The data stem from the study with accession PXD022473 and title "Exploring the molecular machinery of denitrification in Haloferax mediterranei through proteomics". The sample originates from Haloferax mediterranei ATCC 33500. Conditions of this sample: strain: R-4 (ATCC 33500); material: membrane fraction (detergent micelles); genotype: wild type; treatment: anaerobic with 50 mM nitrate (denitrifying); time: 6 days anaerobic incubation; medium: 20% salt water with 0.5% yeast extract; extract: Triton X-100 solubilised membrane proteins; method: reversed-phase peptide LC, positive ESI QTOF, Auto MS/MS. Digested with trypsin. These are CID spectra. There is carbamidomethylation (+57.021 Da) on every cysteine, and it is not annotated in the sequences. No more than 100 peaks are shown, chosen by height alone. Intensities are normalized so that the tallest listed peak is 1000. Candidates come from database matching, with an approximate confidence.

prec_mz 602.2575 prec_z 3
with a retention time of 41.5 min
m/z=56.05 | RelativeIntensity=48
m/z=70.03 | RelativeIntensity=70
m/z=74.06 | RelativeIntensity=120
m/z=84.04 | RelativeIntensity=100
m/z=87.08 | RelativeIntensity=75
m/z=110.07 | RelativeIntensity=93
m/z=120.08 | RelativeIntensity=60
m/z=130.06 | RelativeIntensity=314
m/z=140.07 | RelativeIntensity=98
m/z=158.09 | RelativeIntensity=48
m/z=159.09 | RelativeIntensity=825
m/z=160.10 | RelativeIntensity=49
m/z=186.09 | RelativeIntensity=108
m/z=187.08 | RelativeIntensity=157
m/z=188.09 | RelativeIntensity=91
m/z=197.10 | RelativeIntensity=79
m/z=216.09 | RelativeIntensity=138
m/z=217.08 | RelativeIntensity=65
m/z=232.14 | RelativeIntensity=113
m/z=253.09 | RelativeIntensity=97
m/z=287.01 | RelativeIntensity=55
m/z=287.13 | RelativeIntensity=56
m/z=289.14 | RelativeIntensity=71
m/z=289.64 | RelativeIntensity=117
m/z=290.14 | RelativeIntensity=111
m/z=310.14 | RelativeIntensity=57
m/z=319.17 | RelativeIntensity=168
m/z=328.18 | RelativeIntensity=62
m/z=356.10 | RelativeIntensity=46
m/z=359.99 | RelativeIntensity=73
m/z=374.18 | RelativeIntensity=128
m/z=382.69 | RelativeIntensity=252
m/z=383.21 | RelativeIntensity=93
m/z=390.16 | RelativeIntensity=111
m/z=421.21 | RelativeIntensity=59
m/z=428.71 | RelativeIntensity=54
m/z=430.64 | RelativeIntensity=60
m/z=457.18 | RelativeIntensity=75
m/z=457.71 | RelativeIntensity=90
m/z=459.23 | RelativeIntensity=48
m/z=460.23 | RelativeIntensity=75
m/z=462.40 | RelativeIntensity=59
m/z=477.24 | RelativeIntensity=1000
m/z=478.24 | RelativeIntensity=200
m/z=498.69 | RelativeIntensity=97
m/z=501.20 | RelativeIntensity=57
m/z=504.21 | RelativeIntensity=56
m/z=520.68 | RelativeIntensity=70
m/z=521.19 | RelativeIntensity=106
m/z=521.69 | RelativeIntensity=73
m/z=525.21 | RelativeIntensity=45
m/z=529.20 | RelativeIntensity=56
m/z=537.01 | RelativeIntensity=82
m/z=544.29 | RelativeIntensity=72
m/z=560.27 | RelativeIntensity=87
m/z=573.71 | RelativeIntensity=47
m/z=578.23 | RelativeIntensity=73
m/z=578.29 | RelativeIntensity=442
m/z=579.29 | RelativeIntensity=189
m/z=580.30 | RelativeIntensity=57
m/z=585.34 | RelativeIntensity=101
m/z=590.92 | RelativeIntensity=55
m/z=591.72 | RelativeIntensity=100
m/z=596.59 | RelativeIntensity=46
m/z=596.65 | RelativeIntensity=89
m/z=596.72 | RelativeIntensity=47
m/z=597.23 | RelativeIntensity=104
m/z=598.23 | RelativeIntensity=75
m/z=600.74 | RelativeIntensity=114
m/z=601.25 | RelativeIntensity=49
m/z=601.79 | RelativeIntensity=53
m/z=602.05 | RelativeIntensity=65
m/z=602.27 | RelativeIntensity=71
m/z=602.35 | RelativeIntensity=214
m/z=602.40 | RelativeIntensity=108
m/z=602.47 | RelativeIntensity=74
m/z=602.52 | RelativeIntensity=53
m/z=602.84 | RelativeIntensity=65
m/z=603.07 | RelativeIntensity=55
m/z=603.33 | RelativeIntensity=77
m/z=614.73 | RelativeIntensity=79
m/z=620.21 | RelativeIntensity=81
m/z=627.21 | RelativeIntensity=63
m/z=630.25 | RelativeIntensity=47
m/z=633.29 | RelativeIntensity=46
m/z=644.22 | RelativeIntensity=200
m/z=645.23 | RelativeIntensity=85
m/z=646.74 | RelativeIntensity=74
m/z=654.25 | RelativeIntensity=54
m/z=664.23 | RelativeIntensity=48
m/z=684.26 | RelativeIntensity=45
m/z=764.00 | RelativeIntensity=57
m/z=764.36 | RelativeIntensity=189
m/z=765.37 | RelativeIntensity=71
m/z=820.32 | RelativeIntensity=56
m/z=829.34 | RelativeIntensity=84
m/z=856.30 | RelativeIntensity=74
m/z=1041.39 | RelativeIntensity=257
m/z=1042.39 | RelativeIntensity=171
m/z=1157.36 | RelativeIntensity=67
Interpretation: DEFHDPDGQWTGTSGR
Match probability: 0.99
Lower-ranked matches: -
Elemental formula: C76H105N23O29; Monoisotopic mass: 1803.7449 Da; Matched intensity: 50%; Bond coverage: 8 of 15; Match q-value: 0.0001; Protein's organism: Haloferax mediterranei
Annotated peaks:
imm. T: 74.06
imm. E-H2O: 84.04
imm. H: 110.07
imm. F: 120.08
y(1)-NH3+: 158.09
imm. W: 159.09
imm. W isotope: 160.10
int. GQ: 186.09
a(2)+: 217.08
y(2)+: 232.14
y(6)++: 289.64
y(3)+: 319.17
y(7)++: 382.69
y(5)-H2O+: 459.23
y(5)+: 477.24
y(5)+ isotope: 478.24
b(9)++: 521.19
b(9)++ isotope: 521.69
b(4)+: 529.20
y(6)-H2O+: 560.27
y(6)+: 578.29
y(6)+ isotope: 579.29
p-NH3+++: 596.59
b(5)+: 644.22
b(5)+ isotope: 645.23
b(12)-H2O++: 684.26
y(7)+: 764.36
y(7)+ isotope: 765.37
b(7)+: 856.30
b(9)+: 1041.39
b(9)+ isotope: 1042.39